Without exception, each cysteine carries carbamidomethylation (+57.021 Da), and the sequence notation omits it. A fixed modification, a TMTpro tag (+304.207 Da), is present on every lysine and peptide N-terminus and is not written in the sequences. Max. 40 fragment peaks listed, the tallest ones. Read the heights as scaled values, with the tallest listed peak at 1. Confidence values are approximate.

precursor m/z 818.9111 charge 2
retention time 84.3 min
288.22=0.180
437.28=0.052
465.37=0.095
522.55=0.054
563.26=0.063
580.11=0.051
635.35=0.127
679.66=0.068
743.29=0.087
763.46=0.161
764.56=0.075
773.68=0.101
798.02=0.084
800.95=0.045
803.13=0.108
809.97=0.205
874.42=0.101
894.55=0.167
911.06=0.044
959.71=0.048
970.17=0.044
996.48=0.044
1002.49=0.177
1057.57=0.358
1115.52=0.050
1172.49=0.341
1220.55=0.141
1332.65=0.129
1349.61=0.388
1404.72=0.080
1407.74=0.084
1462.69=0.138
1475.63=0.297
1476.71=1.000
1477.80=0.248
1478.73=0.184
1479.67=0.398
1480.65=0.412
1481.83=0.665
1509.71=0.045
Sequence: CGIQMYYELR - near certain, 99%
Elemental formula: C66[13C]7H114N16[15N]2O20S2
Intensity explained: 43%
Bond coverage: 9 of 9
Protein match: Rod cGMP-specific 3',5'-cyclic phosphodiesterase subunit alpha (Pde6a, P27664)
Observed mass: 1635.808 Da
Stretches of unproven order: none
Peaks accounted for:
- 288.22: y2
- 437.28: a1
- 465.37: b1
- 563.26: y4-17
- 635.35: b3
- 743.29: y5
- 763.46: b4
- 764.56: b4 13C
- 809.97: parent-18^2
- 874.42: y6
- 894.55: b5
- 1002.49: y7
- 1057.57: b6
- 1115.52: y8
- 1172.49: y9
- 1220.55: b7
- 1332.65: b8-17
- 1349.61: b8
- 1462.69: b9

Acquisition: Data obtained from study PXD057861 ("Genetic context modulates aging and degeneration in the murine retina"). The sample was obtained from Mus musculus. Experimental condition: material: retina; mixed conditions: nine mouse strains at 4, 12 and 18 months, both sexes, plus pooled carrier channel. Digestion of the proteins employed trypsin. Precursors were fragmented using CID; instrument: Orbitrap Eclipse. The fragment scans are low resolution (about ±0.5 m/z).